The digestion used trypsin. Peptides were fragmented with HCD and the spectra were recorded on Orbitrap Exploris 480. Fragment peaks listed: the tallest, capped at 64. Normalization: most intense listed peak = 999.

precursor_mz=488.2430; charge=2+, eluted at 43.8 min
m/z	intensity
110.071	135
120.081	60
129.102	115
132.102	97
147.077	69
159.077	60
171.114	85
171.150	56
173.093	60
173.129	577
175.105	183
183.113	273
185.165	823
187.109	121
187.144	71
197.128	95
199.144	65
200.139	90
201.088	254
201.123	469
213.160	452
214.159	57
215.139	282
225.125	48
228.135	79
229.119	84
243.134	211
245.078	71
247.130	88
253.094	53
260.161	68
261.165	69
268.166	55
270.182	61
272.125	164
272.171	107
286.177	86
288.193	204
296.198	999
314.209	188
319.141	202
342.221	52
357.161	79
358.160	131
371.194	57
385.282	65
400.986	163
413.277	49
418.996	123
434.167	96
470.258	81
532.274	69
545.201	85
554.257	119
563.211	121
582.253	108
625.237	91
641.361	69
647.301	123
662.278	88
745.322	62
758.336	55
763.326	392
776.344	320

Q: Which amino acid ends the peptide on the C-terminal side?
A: Tyrosine, written Y.

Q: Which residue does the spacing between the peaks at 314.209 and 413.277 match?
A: The match is valine (V): gap 99.068, residue mass 99.068.

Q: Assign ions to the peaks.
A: 319.141 = y2 +HY, 434.167 = y3 +D, 563.211 = y4 +E, 662.278 = y5 +V, 763.326 = y6 +T, 213.160 = b2 +VI, 314.209 = b3 +T, 413.277 = b4 +V, 545.201 = y4-H2O, 745.322 = y6-H2O, 296.198 = b3-H2O, 185.165 = a2, 385.282 = a4, 110.071 = imm(H)

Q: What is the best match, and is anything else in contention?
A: VITVEDHY
Confidence: 99%
Other contenders: none close

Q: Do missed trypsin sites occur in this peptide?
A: No missed cleavages.

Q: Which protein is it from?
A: Transketolase (tkta, E7F8S4), residues 557 to 564; the same sequence is also encoded elsewhere (other genes: 1).

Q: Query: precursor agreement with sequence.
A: Against the calculated m/z of 488.2427, the error is +0.5 ppm.

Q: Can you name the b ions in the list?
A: b2, b3 and b4.